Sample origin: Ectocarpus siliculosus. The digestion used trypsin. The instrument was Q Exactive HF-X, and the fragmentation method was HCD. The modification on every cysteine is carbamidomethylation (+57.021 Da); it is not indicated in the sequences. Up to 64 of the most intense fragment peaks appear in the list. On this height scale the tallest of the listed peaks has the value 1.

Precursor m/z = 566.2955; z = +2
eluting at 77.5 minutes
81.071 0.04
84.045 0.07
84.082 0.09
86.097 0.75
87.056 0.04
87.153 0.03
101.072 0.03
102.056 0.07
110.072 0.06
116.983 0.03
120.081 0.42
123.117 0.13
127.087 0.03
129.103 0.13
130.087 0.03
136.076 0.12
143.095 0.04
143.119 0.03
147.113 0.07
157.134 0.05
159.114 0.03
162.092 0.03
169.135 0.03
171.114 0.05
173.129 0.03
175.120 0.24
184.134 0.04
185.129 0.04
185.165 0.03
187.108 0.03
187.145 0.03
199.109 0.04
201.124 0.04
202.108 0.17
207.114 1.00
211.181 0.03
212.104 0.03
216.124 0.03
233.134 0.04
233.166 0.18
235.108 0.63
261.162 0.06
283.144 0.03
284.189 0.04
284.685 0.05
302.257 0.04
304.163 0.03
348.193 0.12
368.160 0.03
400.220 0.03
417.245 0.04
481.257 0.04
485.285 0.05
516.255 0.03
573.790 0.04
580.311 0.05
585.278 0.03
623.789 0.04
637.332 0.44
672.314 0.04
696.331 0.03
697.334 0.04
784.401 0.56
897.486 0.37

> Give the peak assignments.
84.045 = immonium E-H2O; 86.097 = immonium L/I; 102.056 = immonium E; 120.081 = immonium F; 136.076 = immonium Y; 175.120 = y1; 207.114 = a2; 233.166 = internal-FL-CO; 235.108 = b2; 261.162 = internal-FL; 304.163 = y2; 348.193 = b3; 368.160 = internal-FGY; 400.220 = y3-NH3; 417.245 = y3; 580.311 = y4; 637.332 = y5; 697.334 = b6-H2O; 784.401 = y6; 897.486 = y7

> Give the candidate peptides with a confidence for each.
SFLFGYLER (almost certain)

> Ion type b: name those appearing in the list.
b2 and b3.